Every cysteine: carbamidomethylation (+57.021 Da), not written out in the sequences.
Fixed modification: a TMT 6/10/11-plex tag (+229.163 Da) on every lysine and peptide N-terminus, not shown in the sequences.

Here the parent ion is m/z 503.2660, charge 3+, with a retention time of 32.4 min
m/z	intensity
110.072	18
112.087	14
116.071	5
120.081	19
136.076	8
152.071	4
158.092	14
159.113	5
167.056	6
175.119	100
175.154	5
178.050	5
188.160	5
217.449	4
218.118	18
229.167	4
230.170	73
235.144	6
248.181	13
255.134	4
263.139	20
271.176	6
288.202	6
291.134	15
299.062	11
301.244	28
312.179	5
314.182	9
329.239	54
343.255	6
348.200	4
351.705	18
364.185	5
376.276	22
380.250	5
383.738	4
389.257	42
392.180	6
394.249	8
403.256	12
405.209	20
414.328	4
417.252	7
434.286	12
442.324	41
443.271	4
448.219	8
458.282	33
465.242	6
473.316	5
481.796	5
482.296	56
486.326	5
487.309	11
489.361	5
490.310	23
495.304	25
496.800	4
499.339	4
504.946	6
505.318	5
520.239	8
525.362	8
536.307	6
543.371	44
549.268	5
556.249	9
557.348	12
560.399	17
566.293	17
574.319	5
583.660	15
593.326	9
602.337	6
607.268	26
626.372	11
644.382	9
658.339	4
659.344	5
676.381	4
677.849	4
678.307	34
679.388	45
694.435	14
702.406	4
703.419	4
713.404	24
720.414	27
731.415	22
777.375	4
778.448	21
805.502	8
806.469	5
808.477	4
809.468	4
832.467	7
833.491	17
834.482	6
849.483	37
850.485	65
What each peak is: 175.119 = y1 +R, 405.209 = y3 +TE, 520.239 = y4 +D, 607.268 = y5 +S, 678.307 = y6 +A, 777.375 = y7 +V, 343.255 = b1 +L, 458.282 = b2 +D, 557.348 = b3 +V, 644.382 = b4 +S, 731.415 = b5 +S, 158.092 = y1-NH3, 626.372 = b4-H2O, 713.404 = b5-H2O, 703.419 = a5, 112.087 = immonium R-NH3, 230.170 = tag ion
Top hit: LDVSSVASDTER
Est. probability: 0.99
Mods: only the fixed ones | Calculated monoisotopic mass: 1506.7729 Da | Precursor mass error: +2.2 ppm | Share of listed intensity explained: 28% | Cleavages seen: 10 of 11 | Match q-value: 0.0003 | Protein match: Lipopolysaccharide-responsive and beige-like anchor protein (Lrba, A0A0G2JYR4) | Residues: 1265-1276 | Protein's organism: Rattus norvegicus | Observed mass: 1506.776 Da | Stretches of unproven order: T10-E11

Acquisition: The specimen is from Rattus norvegicus. Adenohypophysis lysed in 8 M urea, reduced, alkylated, trypsin digested, TMT labelled, high-pH reverse-phase fractionated, IMAC phosphopeptide enrichment; EASY-nLC 1200 nanoLC coupled to Q Exactive HF-X, DDA, MaxQuant. Sample details: material: adenohypophysis; multiplexed conditions: negative control and GnRH (gonadorelin) treated. The proteins underwent trypsin digestion. Dissociation method: HCD.